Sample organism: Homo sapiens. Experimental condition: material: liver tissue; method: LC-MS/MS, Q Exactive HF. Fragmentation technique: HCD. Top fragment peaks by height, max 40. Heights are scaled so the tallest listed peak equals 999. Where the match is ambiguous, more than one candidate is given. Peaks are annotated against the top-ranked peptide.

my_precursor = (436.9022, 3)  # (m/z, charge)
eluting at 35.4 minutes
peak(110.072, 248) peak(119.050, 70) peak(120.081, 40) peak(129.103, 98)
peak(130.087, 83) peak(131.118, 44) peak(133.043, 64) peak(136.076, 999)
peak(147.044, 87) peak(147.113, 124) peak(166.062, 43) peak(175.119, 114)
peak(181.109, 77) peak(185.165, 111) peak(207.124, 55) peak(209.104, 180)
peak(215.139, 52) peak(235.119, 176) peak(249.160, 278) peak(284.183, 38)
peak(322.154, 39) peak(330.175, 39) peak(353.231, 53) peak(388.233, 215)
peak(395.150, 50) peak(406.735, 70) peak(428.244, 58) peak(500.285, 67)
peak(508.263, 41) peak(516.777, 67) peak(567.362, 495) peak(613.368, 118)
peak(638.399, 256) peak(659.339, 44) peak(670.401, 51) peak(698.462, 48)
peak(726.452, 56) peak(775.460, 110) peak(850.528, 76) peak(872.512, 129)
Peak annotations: y2 = 215.139, y5 = 567.362, y5^2 = 284.183, y6 = 638.399, y7 = 775.460, y7^2 = 388.233, y8 = 872.512, y9^2 = 516.777, y3-H2O = 353.231, y8-NH3^2 = 428.244, y9-NH3^2 = 508.263, a2 = 249.160, internal HA-CO = 181.109, internal PH-CO = 207.124, internal HA = 209.104, internal PH = 235.119, internal C[+57.0215]PH = 395.150, immonium H = 110.072, immonium C(cam) = 133.043, immonium Y = 136.076
Best hit: YIC[+57.0215]PHAPVRPV
Conf.: 0.99
Modifications: carbamidomethylation on C3
Mass error: +3.0 ppm
Explained intensity: 72%
Cleavages seen: 6 of 10
From protein: Acyl-protein thioesterase 1 (LYPLA1, O75608)
Measured neutral mass: 1307.685 Da
Order taken from the database: Y1-I2, P7-R9, P10-V11